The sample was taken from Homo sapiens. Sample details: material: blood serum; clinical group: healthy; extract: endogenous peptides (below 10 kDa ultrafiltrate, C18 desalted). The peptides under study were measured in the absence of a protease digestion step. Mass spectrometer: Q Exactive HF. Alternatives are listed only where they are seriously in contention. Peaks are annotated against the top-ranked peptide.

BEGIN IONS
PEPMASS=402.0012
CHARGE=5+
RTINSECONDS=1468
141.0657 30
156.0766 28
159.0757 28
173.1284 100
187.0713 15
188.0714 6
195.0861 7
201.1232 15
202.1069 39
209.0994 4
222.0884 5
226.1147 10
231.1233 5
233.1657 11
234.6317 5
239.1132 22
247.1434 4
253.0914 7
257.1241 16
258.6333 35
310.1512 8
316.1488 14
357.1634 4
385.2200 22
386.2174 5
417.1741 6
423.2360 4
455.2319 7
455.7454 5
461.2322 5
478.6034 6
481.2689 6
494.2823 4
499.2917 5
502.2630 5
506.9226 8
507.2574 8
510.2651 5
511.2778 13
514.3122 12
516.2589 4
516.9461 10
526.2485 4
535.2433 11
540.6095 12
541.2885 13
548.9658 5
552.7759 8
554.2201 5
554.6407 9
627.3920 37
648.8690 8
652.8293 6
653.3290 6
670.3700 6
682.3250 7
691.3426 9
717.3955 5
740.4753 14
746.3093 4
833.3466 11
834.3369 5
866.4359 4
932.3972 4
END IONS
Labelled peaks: y1 +H = 156.0766, y2 +T = 257.1241, y3 +K = 385.2200, y4 +M = 516.2589, y4++ = 258.6333, y5++ +D = 316.1488, y6 +D = 746.3093, y7 +S = 833.3466, y7++ = 417.1741, y8 +V = 932.3972, y9++ +H = 535.2433, y9+++ = 357.1634, y12++ +ALK = 691.3426, y12+++ = 461.2322, y13+++ +H = 506.9226, y14+++ +T = 540.6095, b2 +GE = 187.0713, y2-H2O = 239.1132, b16-H2O++ = 866.4359, a2 = 159.0757, int(THA) = 310.1512, int(ITHA) = 423.2360, y13+++ iso1 = 507.2574
Ranking:
  GESITHALKHVSDDMKTH, 99%
Theoretical neutral mass: 2004.9687 Da; Precursor error: +0.4 ppm; Matched intensity: 38%; Order taken from the database: G1-E2, S3-I4, A7-K9